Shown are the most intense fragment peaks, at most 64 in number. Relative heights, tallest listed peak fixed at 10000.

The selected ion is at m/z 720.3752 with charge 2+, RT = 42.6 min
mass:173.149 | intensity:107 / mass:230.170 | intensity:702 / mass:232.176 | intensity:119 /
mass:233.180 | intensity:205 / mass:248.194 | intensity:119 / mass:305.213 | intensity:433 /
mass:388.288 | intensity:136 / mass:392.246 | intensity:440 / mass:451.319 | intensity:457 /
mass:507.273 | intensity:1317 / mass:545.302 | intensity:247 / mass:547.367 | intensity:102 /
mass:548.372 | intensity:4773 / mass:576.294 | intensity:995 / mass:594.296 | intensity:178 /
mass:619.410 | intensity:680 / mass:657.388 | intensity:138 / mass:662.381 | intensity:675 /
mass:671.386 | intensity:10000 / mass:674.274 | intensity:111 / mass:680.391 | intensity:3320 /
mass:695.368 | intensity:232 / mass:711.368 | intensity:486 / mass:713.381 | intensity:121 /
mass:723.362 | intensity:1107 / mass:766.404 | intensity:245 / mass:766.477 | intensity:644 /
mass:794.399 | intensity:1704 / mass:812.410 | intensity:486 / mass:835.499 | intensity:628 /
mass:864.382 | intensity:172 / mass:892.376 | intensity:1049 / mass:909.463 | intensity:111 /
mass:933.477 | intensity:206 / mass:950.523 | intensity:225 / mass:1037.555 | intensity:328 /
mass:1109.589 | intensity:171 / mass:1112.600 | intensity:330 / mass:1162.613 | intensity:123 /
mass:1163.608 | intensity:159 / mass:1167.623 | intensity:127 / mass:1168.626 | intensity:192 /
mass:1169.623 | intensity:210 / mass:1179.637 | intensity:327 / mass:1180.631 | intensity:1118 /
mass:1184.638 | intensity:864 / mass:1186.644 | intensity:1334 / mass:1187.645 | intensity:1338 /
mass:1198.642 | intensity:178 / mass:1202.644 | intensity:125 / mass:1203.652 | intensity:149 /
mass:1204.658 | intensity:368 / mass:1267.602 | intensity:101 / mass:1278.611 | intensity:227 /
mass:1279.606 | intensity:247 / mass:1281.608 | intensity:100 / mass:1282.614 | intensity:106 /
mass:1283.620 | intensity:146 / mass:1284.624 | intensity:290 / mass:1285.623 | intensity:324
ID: (tmtpro)-SDS(ph)FAPK(tmtpro)
Reliability: firm
Alternative assignments: nothing close
Formula: C49[13C]14H101N10[15N]4O21P | Error: +0.3 ppm | Share of listed intensity explained: 61% | Stretches of unproven order: none
Annotated peaks: cleaved tag 305.213, b1 392.246, y1 451.319, b2 507.273, y2 548.372, b3-H3PO4 576.294, y3 619.410, parent-H3PO4++ 671.386, b3 674.274, parent-H2O++ 711.368, b4-H3PO4 723.362, y4 766.477, b5-H3PO4 794.399, y5-H3PO4 835.499, a5 864.382, b5 892.376, y5 933.477, y6-H3PO4 950.523

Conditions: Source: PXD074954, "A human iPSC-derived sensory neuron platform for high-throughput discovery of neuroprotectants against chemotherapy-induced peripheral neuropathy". The sample derives from Homo sapiens. Digest: trypsin. MS2 spectra: HCD, acquired on Orbitrap Ascend.